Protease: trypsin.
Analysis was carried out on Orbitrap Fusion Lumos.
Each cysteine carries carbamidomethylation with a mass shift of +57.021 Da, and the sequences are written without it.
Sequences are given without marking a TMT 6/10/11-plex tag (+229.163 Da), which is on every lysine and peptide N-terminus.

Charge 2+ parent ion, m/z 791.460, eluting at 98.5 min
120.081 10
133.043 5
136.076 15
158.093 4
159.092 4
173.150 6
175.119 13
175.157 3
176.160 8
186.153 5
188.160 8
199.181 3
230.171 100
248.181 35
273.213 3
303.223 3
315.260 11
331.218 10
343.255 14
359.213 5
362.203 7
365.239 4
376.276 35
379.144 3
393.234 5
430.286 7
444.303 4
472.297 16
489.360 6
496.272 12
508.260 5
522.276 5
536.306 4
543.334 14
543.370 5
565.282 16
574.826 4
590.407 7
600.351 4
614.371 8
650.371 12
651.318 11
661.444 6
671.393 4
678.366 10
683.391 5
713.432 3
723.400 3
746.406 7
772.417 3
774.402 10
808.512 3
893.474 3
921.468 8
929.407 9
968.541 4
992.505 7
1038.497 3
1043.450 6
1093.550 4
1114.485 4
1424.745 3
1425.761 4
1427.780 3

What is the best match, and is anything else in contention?
* IEAACFATIK, 0.99

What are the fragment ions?
376.276 [y_1] | 489.360 [y_2] | 590.407 [y_3] | 661.444 [y_4] | 808.512 [y_5] | 968.541 [y_6] | 343.255 [b_1] | 472.297 [b_2] | 543.334 [b_3] | 614.371 [b_4] | 774.402 [b_5] | 921.468 [b_6] | 992.505 [b_7] | 1093.550 [b_8] | 315.260 [a_1] | 444.303 [a_2] | 746.406 [a_5] | 893.474 [a_6] | 379.144 [internal-ACF] | 120.081 [Imm-F] | 133.043 [Imm-C(cam)] | 230.171 [tag ion]

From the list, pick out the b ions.
b1, b2, b3, b4, b5, b6, b7 and b8.

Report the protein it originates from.
Isocitrate dehydrogenase [NAD] subunit alpha, mitochondrial (Idh3a, Q9D6R2), residues 327 to 336.

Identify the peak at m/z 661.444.
The signal at m/z 661.444 is annotated y_4: the last 4 residues (ATIK), charge 1+.